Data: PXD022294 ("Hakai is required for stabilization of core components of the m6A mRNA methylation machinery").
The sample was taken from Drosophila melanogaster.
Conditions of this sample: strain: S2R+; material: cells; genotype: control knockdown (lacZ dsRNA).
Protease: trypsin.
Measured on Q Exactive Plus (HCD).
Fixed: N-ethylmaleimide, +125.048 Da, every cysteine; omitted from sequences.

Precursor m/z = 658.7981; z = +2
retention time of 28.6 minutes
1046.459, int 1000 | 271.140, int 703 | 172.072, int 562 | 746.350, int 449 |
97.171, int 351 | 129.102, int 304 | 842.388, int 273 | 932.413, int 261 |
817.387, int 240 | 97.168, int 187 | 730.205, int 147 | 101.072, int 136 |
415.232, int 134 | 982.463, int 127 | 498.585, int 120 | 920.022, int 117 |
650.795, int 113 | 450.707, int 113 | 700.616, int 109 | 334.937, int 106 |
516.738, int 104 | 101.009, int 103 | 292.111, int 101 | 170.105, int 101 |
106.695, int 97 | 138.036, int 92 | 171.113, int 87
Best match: NGVNDASPM[Oxidation]GPNK, probability 0.99
Chemical formula: C52H85N17O21S
Calculated mass: 1315.5827 Da
Share of listed intensity explained: 61%
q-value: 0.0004
Taxon: Drosophila melanogaster
Stretches of unproven order: N1-G2, S7-M9, G10-K13
Ion assignments:
129.102 y(1)-H2O
172.072 b(2)
271.140 b(3)
415.232 y(4)
746.350 y(7)
817.387 y(8)
932.413 y(9)
982.463 y(10)-CH4SO
1046.459 y(10)